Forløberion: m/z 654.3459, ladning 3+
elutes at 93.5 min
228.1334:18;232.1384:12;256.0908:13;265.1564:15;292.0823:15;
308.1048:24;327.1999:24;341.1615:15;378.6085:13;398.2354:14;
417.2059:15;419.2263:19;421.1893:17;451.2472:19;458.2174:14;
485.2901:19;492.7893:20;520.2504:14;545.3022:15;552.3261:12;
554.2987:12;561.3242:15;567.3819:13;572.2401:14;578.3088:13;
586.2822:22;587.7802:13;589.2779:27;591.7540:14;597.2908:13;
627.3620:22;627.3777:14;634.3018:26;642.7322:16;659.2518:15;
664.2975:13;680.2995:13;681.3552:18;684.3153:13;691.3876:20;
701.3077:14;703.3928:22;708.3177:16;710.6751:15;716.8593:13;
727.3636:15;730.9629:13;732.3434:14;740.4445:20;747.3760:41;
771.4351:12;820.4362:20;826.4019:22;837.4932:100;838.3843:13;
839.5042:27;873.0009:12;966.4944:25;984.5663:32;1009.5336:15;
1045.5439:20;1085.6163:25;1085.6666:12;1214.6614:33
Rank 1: FC[+57.0215]IVNLETFPIHMVLK (prob. 99%)
Monoisotopic mass: 1960.0314 Da; Precursor error: -7.9 ppm; Share of listed intensity explained: 35%; Bond coverage: 10 of 15; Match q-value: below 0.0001; Observed mass: 1960.016 Da; Order not shown by the fragments: F1-C2, H12-K16
Marked peaks:
627.3620 y5
740.4445 y6
837.4932 y7
984.5663 y8
492.7893 y8++
1085.6163 y9
1214.6614 y10
308.1048 b2
421.1893 b3
520.2504 b4
634.3018 b5
747.3760 b6
727.3636 b12-H2O++
327.1999 int. IVN
578.3088 int. PIHMV

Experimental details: Enzyme: trypsin. Data were collected on timsTOF Pro.